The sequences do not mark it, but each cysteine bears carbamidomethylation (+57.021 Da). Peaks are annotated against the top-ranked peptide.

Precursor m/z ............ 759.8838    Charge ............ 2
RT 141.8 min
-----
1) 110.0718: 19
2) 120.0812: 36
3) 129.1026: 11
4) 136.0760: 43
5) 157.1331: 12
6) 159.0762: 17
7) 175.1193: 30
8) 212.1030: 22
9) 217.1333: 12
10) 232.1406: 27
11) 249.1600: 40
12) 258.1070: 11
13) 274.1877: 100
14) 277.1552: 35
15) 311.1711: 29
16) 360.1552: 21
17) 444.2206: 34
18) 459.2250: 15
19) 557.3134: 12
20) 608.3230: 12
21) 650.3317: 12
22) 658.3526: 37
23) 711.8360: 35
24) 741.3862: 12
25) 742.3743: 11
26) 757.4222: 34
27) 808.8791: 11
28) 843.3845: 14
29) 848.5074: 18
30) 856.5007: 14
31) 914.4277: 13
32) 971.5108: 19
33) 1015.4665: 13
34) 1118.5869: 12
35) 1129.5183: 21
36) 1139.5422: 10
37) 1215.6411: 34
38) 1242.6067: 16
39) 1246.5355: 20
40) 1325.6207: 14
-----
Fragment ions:
y7	843.3845
y8 +A	914.4277
y9 +T	1015.4665
y10 +N	1129.5183
y11 +I	1242.6067
b2 +LY	277.1552
y1-H2O	129.1026
b6-H2O	658.3526
a2	249.1600
int. AAD	258.1070
Imm-F	120.0812
Imm-Y	136.0760
Shortlist:
#1 LYINTAADSFEFK, medium, 80%
#2 other, very low, 20%

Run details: Conditions of this sample: organism: Gallus gallus; fraction: high-pH fraction 7. Proteins were digested with trypsin. These are HCD spectra acquired on Q Exactive.